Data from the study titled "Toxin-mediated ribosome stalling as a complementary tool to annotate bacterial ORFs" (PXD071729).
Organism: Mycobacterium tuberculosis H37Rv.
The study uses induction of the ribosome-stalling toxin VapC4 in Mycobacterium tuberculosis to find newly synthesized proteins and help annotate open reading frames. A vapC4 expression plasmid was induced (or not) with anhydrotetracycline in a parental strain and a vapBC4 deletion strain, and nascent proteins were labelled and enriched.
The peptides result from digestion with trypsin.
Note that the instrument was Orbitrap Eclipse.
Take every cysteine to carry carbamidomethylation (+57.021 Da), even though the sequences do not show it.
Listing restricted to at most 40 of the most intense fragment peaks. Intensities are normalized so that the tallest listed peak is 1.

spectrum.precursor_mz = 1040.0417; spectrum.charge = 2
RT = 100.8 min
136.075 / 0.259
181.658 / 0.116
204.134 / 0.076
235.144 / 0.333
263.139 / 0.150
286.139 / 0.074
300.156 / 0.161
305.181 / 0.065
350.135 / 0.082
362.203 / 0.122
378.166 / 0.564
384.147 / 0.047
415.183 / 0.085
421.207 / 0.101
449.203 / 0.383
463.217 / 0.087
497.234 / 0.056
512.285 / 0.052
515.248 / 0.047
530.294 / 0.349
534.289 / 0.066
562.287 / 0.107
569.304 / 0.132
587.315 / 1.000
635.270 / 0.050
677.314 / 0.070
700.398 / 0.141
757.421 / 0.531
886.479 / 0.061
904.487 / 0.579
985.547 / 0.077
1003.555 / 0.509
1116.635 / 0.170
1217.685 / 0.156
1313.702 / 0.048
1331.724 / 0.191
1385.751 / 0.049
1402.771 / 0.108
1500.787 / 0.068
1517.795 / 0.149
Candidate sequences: {"YVDAIDANTIVFGIGPAGTGK": "firm"}
PTMs: none | Elemental formula: C94H147N23O30 | Explained intensity: 92% | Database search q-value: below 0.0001 | From protein: PhoH-like protein (Rv2368c, P9WIA3) | Position in protein: 136-156 | Taxon: Mycobacterium tuberculosis | Residues the ladder does not order: Y1-V2, P16-A17, G20-K21
Ions assigned:
136.075 immonium Y
204.134 y2
235.144 a2
263.139 b2
286.139 int(VDA)
300.156 int(DAI)
305.181 y3
362.203 y4
378.166 b3
415.183 int(DAID)
421.207 a4
449.203 b4
512.285 y6-H2O
530.294 y6
534.289 a5
562.287 b5
569.304 y7-H2O
587.315 y7
677.314 b6
700.398 y8
757.421 y9
886.479 y10-H2O
904.487 y10
985.547 y11-H2O
1003.555 y11
1116.635 y12
1217.685 y13
1331.724 y14
1385.751 y15-NH3
1402.771 y15
1517.795 y16